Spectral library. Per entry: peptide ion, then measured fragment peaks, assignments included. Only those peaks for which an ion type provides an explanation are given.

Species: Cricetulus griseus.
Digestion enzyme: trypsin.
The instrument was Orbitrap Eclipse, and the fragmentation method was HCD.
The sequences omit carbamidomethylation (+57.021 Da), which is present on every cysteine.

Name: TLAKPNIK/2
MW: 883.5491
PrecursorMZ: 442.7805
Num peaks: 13
129.102 57 y1-H2O
130.086 15 y1-NH3
147.112 24 y1
187.144 100 a2
200.139 11 AK internal
212.103 7 PN internal
215.138 26 b2
325.186 7 PNI internal
335.717 6 y6²⁺
392.257 10 y7²⁺
471.291 40 y4
599.386 11 y5
670.423 63 y6
ID confidence: very high